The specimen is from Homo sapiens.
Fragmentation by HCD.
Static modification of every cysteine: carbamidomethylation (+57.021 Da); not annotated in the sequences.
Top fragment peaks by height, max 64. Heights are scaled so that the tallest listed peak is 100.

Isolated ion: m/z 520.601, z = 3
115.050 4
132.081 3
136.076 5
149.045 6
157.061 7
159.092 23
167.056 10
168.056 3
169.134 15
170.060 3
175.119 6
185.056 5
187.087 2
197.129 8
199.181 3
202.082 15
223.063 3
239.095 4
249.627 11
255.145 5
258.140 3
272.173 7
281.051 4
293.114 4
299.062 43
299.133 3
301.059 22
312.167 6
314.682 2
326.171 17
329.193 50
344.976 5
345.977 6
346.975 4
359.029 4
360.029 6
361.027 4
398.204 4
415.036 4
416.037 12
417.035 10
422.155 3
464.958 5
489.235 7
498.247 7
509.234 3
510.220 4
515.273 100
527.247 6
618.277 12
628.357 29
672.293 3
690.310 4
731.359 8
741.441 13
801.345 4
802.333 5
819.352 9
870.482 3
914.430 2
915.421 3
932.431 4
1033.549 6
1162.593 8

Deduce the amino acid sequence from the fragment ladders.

A neutral mass of 1558.781 Da follows from the precursor at m/z 520.601 with charge 3+.

Here is the y series, read from the C-terminus and starting from water plus a proton (19.018):
y1 175.119: +156.101 = R
y2 272.173: +97.054 = P
y3 329.193: +57.020 = G
y4 515.273: +186.080 = W
y5 628.357: +113.084 = L/I
y6 741.441: +113.084 = L/I
y7 870.482: +129.041 = E
y8 1033.549: +163.067 = Y
y9 1162.593: +129.044 = E
Last y ion to whole peptide (MH+): 397.20 = an open gap

b ladder, starting at 1.007 for a proton, read from the N-terminus:
b2 202.082: +201.075 = possibly N + S
b3 299.133: +97.051 = P
b4 398.204: +99.071 = V
b5 527.247: +129.043 = E
b6 690.310: +163.063 = Y
b7 819.352: +129.042 = E
b8 932.431: +113.079 = L/I

These steps get as far as [gap 201.075]PVEYELLWGPR, leaving the gaps open. Each L may be isoleucine.

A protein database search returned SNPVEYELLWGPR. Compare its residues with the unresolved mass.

SN accounts for the 201.075 gap (calc. 201.075).
Total: 1558.778 Da calculated, 1558.781 Da from the precursor.

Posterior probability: 0.99
Annotation: {"imm. Y": 136.076, "imm. W": 159.092, "int(PV-CO)": 169.134, "y1": 175.119, "b2-NH3": 185.056, "int(PV)": 197.129, "b2": 202.082, "y4-NH3++": 249.627, "y2-NH3": 255.145, "y4++": 258.140, "y2": 272.173, "int(EY)": 293.114, "b3": 299.133, "y3-NH3": 312.167, "y5++": 314.682, "int(PVE)": 326.171, "y3": 329.193, "b4": 398.204, "int(EYE)": 422.155, "int(PVEY)": 489.235, "y4-NH3": 498.247, "b5-H2O": 509.234, "b5-NH3": 510.220, "y4": 515.273, "b5": 527.247, "int(PVEYE)": 618.277, "y5": 628.357, "b6-H2O": 672.293, "b6": 690.310, "int(PVEYEL)": 731.359, "y6": 741.441, "b7-H2O": 801.345, "b7-NH3": 802.333, "b7": 819.352, "y7": 870.482, "b8-H2O": 914.430, "b8": 932.431, "y8": 1033.549, "y9": 1162.593}